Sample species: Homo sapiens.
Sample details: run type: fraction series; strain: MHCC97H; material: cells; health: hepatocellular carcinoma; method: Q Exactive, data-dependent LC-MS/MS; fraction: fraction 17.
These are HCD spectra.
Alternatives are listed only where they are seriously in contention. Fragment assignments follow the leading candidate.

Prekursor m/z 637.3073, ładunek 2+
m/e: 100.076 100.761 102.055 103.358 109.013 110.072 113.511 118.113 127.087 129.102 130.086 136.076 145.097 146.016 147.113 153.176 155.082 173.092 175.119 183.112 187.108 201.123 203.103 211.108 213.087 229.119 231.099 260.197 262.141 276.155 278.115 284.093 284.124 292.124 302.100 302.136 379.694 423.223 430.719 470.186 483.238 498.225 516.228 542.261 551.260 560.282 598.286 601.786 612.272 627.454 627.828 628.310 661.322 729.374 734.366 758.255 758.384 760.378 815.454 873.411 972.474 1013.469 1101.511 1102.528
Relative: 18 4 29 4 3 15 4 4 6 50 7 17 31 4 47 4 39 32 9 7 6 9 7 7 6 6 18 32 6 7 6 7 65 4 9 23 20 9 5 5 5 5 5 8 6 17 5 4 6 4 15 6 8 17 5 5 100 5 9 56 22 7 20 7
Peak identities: 758.384: y6 | 284.124: b3-H2O | 873.411: y7 | 129.102: y1-H2O | 147.113: y1 | 155.082: b2-H2O | 173.092: b2 | 145.097: a2 | 102.055: Imm-E | 302.136: b3 | 972.474: y8 | 1101.511: y9 | 379.694: y6++ | 231.099: int TE | 560.282: y4 | 110.072: Imm-H | 201.123: int EV-CO | 423.223: y3 | 542.261: y9-H2O++ | 661.322: y5 | 276.155: y2 | 211.108: int EV-H2O | 130.086: y1-NH3 | 203.103: int TE-CO | 551.260: y9++ | 229.119: int EV | 628.310: precursor-H2O++ | 612.272: int PTHFE | 213.087: int DP | 516.228: b5 | 498.225: b5-H2O | 601.786: y10++
Candidates: {"ATEVDPTHFEK": 0.99}
Modifications: none; Molecular formula: C56H84N14O20; Theoretical neutral mass: 1272.5986 Da; Precursor error: +1.1 ppm; Share of listed intensity explained: 74%; Protein match: Tyrosine-protein kinase JAK1 (JAK1, P23458); Position in protein: 862-872; Taxon: Homo sapiens; Measured neutral mass: 1272.600 Da